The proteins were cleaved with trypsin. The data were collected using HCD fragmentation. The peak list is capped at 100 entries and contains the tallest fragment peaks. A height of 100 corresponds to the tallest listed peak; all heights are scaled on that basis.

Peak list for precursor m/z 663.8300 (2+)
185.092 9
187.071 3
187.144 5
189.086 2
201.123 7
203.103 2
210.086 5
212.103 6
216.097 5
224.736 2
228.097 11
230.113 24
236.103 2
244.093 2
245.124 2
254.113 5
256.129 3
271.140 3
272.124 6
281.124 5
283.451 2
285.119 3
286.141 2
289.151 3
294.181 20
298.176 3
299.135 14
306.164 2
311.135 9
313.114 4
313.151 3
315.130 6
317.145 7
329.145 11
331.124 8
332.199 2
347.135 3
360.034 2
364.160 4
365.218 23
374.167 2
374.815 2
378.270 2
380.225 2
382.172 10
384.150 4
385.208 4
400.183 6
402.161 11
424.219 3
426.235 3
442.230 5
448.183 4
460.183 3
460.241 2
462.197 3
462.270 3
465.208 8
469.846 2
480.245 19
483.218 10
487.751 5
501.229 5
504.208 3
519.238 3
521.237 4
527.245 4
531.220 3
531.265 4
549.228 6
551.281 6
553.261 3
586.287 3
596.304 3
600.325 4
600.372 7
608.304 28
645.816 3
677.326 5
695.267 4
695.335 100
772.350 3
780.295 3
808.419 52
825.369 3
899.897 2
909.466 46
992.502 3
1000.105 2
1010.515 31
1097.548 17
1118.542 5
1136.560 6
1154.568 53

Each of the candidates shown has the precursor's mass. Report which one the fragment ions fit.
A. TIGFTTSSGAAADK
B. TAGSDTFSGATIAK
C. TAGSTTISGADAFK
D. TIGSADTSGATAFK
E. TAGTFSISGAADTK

It is C, TAGSTTISGADAFK. Matched fragment ions of the b and y series: 0 for A, 5 for B, 14 for C, 2 for D and 3 for E.

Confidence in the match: 99%
Labelled peaks: internal TT-H2O at 185.092 | internal AD at 187.071 | internal ST at 189.086 | internal IS at 201.123 | internal TT at 203.103 | b3-H2O+ at 212.103 | internal AGS at 216.097 | b3+ at 230.113 | internal GAD at 244.093 | a4+ at 289.151 | y2+ at 294.181 | b4-H2O+ at 299.135 | internal GADA at 315.130 | b4+ at 317.145 | internal SGAD at 331.124 | y3+ at 365.218 | b5-H2O+ at 400.183 | y4+ at 480.245 | b6-H2O+ at 501.229 | b6+ at 519.238 | y5+ at 551.281 | y6+ at 608.304 | y7-H2O+ at 677.326 | y7+ at 695.335 | y8+ at 808.419 | y9+ at 909.466 | y10-H2O+ at 992.502 | y10+ at 1010.515 | y11+ at 1097.548 | y12-H2O+ at 1136.560 | y12+ at 1154.568